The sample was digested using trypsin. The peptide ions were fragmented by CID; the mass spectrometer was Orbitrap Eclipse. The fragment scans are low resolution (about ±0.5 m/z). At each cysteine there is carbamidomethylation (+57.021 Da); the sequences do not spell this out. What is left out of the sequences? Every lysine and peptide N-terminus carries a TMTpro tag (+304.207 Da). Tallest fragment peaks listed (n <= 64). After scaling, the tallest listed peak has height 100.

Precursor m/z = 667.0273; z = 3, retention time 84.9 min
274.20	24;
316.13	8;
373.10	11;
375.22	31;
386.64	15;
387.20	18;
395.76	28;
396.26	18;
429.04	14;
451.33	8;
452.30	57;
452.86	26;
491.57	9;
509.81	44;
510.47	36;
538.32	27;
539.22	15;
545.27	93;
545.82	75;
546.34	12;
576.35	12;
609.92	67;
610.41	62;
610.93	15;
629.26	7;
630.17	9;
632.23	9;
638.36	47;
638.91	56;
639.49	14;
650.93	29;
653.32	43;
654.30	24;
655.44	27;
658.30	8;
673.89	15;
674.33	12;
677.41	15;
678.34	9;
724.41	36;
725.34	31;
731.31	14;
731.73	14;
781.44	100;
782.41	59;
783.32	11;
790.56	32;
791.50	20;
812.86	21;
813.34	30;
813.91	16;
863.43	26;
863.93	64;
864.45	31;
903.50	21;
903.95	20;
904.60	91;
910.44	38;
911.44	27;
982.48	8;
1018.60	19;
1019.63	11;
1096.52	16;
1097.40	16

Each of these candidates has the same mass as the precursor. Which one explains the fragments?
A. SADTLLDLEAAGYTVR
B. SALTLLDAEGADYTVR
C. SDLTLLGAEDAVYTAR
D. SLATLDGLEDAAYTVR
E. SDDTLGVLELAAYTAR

Candidate B, SALTLLDAEGADYTVR. b and y ions that find a matching peak: 3 for A, 14 for B, 2 for C, 6 for D and 2 for E.

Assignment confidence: 99%
Assignments:
- y(2), 274.20
- y(3), 375.22
- y(9)++, 491.57
- y(4), 538.32
- b(8)++, 545.27
- b(3), 576.35
- b(9)++, 609.92
- b(10)-H2O++, 629.26
- b(10)++, 638.36
- y(5), 653.32
- y(5) isotope, 654.30
- b(11)++, 673.89
- b(4), 677.41
- y(6), 724.41
- b(12)++, 731.73
- y(7), 781.44
- y(7) isotope, 782.41
- b(5), 790.56
- b(5) isotope, 791.50
- b(13)++, 813.34
- b(14)++, 863.93
- b(6), 903.50
- b(15)-H2O++, 903.95
- y(8), 910.44
- y(8) isotope, 911.44
- b(7), 1018.60
- b(7) isotope, 1019.63
- y(10), 1096.52